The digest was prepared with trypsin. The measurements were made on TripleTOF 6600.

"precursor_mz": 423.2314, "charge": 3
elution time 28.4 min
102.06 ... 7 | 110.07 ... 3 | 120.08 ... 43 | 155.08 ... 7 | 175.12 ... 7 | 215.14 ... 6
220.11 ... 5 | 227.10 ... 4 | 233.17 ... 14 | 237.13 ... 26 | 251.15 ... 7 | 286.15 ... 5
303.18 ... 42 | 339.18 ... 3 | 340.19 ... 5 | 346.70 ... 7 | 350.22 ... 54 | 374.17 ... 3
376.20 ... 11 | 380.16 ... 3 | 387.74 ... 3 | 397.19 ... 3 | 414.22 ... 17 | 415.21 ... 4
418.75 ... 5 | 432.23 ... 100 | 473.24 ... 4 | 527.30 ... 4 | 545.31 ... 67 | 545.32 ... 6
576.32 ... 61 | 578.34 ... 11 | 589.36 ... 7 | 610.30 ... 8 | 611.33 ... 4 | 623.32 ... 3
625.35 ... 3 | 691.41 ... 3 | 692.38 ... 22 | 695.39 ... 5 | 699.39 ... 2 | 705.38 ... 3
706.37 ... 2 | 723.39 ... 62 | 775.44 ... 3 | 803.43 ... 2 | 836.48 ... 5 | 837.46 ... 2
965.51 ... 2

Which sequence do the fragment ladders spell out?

The precursor at m/z 423.2314 with charge 3+ has a neutral mass of 1266.672 Da.

y fragments, read from the C-terminus, starting with one water and one proton (19.018):
y1 175.12: +156.10 = R
y2 303.18: +128.06 = Q
y3 432.23: +129.05 = E
y4 545.31: +113.08 = L/I
y5 692.38: +147.07 = F
How far from the last y ion to MH+? 575.30 = an unread stretch

b ladder (N-terminus first), start = proton (1.007):
b2 237.13: +236.12 = a gap that may be H + V (this step gives no order)
b3 350.22: +113.09 = L/I
b5 576.32: +226.10 = a gap that may be E + P (this step gives no order)
b6 723.39: +147.07 = F
b7 836.48: +113.09 = L/I
b8 965.51: +129.03 = E
Step from the last b ion to MH+ less water: 284.16 = a gap that may be Q + R (this step gives no order)

Combined: <236.12>L<226.10>FLEQR. These steps give only the mass of each gap. Each L may be isoleucine.

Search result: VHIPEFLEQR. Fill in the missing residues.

236.12: VH, 236.127 by calculation
226.10: PE, 226.095 by calculation
Calculated mass 1266.672 Da; observed 1266.672 Da.

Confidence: confident, 99%
What each peak is: imm E at 102.06; imm H at 110.07; imm F at 120.08; y1+ at 175.12; internal PE at 227.10; b2+ at 237.13; internal HI at 251.15; y2-NH3+ at 286.15; y2+ at 303.18; y5++ at 346.70; b3+ at 350.22; y3-H2O+ at 414.22; b7++ at 418.75; y3+ at 432.23; y4-H2O+ at 527.30; y4+ at 545.31; b5+ at 576.32; y5+ at 692.38; a6+ at 695.39; b6-H2O+ at 705.38; b6+ at 723.39; b7+ at 836.48; b8+ at 965.51